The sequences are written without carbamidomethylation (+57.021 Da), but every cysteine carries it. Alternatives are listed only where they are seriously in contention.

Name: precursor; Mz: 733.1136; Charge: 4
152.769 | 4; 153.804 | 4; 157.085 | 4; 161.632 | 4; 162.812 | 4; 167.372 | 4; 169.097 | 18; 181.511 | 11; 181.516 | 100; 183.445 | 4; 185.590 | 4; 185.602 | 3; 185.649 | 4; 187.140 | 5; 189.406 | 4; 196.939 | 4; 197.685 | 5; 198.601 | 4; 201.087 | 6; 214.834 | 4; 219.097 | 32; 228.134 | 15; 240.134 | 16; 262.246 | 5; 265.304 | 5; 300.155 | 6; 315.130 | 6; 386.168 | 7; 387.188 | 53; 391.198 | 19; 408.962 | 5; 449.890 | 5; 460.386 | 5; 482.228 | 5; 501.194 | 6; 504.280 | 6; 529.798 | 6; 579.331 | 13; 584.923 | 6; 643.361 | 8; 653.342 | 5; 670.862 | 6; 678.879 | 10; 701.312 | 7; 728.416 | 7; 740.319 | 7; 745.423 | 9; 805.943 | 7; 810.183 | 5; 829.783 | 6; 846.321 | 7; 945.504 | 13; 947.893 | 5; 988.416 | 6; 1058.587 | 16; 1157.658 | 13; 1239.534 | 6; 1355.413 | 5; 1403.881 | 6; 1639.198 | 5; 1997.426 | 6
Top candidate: INYLQLEALVQAVTAADQTGEGGAEPAAE
Certainty: 0.90
Modifications: none
Molecular formula: C126H201N33O47
Calculated mass: 2928.4353 Da
Matched intensity: 38%
Protein: Uncharacterized protein (CHLRE_03g200700v5, A0A2K3DZF0)
Position in protein: 186-214
Taxon: Chlamydomonas reinhardtii
Neutral mass: 2928.425 Da
Stretches of unproven order: I1-N2, Q5-L6, E7-A8, Q11-Q18, T19-E21, G22-E25, P26-A27, A28-E29
Ion assignments:
201.09 → y2-H2O
219.10 → y2
228.13 → b2
240.13 → internal PAA
315.13 → internal ADQ
386.17 → internal AADQ
387.19 → y4
391.20 → b3
504.28 → b4
701.31 → y8
745.42 → b6
945.50 → b8
988.42 → y11
1058.59 → b9
1157.66 → b10

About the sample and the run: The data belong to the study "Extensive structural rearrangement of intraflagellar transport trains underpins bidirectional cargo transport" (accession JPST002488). Species: Chlamydomonas reinhardtii. The sample: strain: CC-4422 (dhc1b-3, mt+); genotype: dhc1b-3 temperature-sensitive dynein-2 heavy chain mutant; material: cilia; treatment: 34 °C for 10 hours, in situ DSSO cross-linking; medium: Tris-acetate-phosphate (TAP); extract: DSSO cross-linked peptides, size exclusion chromatography fraction; fraction: SEC B2. The digest was prepared with trypsin. Spectra were acquired on Orbitrap Eclipse.